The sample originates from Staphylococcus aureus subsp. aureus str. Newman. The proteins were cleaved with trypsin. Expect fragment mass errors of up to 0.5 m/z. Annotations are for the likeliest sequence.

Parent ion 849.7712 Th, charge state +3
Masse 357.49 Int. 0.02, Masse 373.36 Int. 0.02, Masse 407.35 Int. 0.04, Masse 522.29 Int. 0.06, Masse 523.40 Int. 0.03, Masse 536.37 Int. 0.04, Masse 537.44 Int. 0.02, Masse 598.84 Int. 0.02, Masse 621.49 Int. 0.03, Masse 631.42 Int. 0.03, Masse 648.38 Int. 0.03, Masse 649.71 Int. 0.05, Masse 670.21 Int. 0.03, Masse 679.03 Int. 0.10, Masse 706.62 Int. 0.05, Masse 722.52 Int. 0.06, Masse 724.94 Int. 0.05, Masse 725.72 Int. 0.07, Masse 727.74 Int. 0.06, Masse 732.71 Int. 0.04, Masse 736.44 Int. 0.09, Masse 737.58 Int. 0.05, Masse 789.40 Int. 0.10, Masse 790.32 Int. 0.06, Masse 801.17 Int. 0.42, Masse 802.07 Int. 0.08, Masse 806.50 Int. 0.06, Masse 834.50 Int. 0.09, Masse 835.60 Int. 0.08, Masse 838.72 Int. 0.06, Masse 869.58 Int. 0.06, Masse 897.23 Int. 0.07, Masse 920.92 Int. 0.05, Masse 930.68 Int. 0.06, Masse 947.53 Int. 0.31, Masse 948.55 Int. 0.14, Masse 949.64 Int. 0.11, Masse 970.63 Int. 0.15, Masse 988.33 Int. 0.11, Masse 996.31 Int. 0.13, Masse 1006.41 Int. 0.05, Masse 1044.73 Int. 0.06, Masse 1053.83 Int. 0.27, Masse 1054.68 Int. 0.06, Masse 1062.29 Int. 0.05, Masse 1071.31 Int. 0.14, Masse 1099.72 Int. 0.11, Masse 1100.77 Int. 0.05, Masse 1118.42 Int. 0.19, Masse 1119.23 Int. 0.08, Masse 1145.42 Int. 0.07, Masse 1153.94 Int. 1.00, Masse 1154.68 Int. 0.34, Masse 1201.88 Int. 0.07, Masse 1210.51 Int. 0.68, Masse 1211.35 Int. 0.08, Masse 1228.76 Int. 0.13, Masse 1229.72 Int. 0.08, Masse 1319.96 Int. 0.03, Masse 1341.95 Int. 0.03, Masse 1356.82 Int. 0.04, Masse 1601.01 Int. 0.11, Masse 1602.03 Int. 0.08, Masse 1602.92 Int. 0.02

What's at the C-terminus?
K (lysine).

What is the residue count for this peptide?
A total of 21 residues.

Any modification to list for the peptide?
No, none to report.

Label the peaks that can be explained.
y(19)++ (1153.94), y(20)++ (1210.51), y(13)++ (801.17), b(8)+ (947.53), y(17)++ (1053.83), y(18)++ (1118.42), y(8)+ (970.63), b(8)+ 13C (948.55), b(18)++ (1071.31), y(16)++ (996.31), y(10)+ (1228.76), y(13)+ (1601.01), y(9)+ (1099.72), b(13)++ (789.40), y(11)++ (679.03), b(7)+ (834.50), y(10)+ 13C (1229.72), y(13)+ 13C (1602.03), y(7)+ (869.58), y(6)+ (722.52), y(9)+ 13C (1100.77), b(12)++ (724.94), y(11)+ (1356.82), y(3)+ (407.35), y(5)+ (621.49)

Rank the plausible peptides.
KIAEDYNIPFKEETFTVDFLK [99%]